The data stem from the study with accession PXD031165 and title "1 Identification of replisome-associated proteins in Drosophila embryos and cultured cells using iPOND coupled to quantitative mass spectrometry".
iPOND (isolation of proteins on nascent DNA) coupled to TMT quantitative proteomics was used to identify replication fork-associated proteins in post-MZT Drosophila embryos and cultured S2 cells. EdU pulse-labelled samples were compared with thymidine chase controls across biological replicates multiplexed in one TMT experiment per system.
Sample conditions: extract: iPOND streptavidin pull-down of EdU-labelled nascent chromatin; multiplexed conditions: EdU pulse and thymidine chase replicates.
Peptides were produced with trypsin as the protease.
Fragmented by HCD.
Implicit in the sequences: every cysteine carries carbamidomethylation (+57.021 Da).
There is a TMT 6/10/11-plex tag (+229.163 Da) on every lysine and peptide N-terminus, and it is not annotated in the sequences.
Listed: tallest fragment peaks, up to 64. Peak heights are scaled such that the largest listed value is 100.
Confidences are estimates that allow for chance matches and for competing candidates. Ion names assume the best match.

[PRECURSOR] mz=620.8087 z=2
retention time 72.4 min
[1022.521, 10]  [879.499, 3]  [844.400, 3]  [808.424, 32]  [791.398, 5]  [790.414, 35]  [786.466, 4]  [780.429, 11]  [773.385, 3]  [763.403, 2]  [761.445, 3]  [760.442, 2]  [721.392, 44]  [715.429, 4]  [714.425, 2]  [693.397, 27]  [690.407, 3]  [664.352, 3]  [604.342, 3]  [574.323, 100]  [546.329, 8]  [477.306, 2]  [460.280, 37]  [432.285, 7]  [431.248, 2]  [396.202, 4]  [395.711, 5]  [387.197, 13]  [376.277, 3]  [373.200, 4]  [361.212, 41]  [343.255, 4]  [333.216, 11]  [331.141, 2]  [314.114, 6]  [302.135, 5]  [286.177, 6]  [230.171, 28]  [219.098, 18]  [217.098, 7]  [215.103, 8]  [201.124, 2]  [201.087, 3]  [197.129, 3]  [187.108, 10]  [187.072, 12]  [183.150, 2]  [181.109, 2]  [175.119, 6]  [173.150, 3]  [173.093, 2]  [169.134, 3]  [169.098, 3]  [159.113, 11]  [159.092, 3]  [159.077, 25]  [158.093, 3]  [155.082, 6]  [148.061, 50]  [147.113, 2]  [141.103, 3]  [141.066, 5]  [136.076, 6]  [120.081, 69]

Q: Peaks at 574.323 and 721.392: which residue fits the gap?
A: Observed difference: 147.069. Matching residue: phenylalanine (F). Residue mass: 147.068.

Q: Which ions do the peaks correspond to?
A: 148.061: y1, 219.098: y2, 361.212: b1, 460.280: b2, 574.323: b3, 721.392: b4, 808.424: b5, 1022.521: b7, 201.087: y2-H2O, 790.414: b5-H2O, 791.398: b5-NH3, 333.216: a1, 432.285: a2, 546.329: a3, 693.397: a4, 780.429: a5, 159.077: internal DA-CO, 159.113: internal SV-CO, 169.098: internal SV-H2O, 187.072: internal DA, 187.108: internal SV, 215.103: internal VD, 302.135: internal SVD, 120.081: Imm-F, 230.171: intact tag

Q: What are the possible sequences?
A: MVNFSVDAE 99%

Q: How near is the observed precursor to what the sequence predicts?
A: Computed m/z 620.8077, giving +1.6 ppm error.